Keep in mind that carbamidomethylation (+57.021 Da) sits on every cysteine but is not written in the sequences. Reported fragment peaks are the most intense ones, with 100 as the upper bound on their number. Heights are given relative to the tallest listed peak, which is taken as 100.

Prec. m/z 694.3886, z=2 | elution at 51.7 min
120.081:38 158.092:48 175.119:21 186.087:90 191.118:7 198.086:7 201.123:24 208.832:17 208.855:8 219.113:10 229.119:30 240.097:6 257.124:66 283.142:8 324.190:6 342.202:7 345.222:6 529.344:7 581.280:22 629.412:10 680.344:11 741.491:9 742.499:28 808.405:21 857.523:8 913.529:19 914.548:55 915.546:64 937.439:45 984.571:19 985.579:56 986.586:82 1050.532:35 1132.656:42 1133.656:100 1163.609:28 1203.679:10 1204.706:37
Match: NAAFAGDLVLAGLR
Assignment confidence: confident
Other contenders: nothing close
PTMs: none
Molecular formula: C62H102N18O18
Calculated monoisotopic mass: 1386.7619 Da
Precursor mass error: +0.5 ppm
Matched intensity: 30%
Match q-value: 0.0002
Protein: Dihydrolipoamide dehydrogenase (RAM_10650, A0A9R0U7K6)
Location: 200-213
Protein's organism: Amycolatopsis mediterranei
Neutral mass: 1386.763 Da
Residues the ladder does not order: N1-A2, G6-D7, L8-V9, L10-A11, G12-L13
Fragment assignments: 120.081: F immonium; 158.092: a2; 175.119: y1; 186.087: b2; 240.097: b3-NH3; 257.124: b3; 345.222: y3; 529.344: y5; 741.491: y7; 913.529: y9; 984.571: y10

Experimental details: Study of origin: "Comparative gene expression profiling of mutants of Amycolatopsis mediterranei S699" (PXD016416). Organism(s): Amycolatopsis mediterranei S699. Recorded for this sample: material: cells. The proteins underwent trypsin digestion. The instrument was Q Exactive.